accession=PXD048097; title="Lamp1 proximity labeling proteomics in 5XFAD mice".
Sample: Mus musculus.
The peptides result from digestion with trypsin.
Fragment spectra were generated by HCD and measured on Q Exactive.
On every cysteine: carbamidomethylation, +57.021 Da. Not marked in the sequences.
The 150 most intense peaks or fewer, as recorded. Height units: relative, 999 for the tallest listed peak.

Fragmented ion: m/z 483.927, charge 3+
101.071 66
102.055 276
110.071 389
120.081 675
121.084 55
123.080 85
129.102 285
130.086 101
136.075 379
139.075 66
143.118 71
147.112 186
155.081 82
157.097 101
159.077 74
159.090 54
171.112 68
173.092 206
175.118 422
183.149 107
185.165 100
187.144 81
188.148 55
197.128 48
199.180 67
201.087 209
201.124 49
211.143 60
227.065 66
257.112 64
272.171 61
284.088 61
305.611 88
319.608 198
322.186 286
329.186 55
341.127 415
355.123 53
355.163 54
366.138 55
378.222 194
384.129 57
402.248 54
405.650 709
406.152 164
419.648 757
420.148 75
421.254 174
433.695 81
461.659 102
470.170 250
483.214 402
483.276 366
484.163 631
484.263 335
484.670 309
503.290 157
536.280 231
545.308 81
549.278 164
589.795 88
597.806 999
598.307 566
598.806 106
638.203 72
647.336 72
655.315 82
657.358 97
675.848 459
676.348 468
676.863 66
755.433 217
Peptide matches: {"VGVPTETGALTLNR and a sodium ion in place of a proton (+21.982 Da), position not fixed by the fragments": "fairly high, 90%"}
Species: Mus musculus; Measured neutral mass: 1448.759 Da
Fragment annotation: 597.806 = y11(2+) | 598.307 = y11(2+)+i | 676.348 = y13(2+)+i | 675.848 = y13(2+) | 175.118 = y1 | 129.102 = a2 | 549.278 = y10(2+) | 503.290 = y4 | 598.806 = y11(2+)+2i | 157.097 = b2 | 647.336 = y12(2+) | 402.248 = y3